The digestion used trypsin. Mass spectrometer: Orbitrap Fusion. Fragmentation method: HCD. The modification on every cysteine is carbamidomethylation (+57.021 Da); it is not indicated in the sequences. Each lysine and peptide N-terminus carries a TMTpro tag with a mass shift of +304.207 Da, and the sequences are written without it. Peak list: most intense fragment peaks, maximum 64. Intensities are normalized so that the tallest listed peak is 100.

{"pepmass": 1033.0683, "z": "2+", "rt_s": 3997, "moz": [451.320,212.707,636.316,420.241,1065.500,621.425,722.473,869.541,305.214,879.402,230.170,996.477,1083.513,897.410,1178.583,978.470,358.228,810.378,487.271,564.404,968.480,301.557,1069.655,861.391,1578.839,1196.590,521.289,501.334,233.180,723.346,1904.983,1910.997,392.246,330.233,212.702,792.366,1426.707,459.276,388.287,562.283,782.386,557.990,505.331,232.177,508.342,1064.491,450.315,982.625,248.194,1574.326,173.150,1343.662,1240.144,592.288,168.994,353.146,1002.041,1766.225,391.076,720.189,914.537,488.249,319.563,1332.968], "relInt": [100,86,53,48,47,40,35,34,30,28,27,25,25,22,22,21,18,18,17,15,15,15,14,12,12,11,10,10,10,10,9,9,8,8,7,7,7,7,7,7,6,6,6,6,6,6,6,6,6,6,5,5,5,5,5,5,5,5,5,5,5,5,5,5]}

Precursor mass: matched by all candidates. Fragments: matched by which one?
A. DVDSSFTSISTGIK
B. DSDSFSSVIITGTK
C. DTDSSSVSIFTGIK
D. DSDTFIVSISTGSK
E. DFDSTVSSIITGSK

The peptide is DTDSSSVSIFTGIK (C).

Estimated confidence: secure, 99%
Marked peaks: y(1)+ at 451.320; y(2)+ at 564.404; y(3)+ at 621.425; y(4)+ at 722.473; y(5)+ at 869.541; y(6)+ at 982.625; y(7)+ at 1069.655; b(1)+ at 420.241; b(2)+ at 521.289; b(3)+ at 636.316; b(4)+ at 723.346; b(5)+ at 810.378; b(6)+ at 897.410; b(7)+ at 996.477; b(8)+ at 1083.513; b(9)+ at 1196.590; b(10)+ at 1343.662; b(5)-H2O+ at 792.366; b(6)-H2O+ at 879.402; b(7)-H2O+ at 978.470; b(8)-H2O+ at 1065.500; b(9)-H2O+ at 1178.583; b(11)-H2O+ at 1426.707; a(1)+ at 392.246; a(5)+ at 782.386; a(7)+ at 968.480; intact tag at 305.214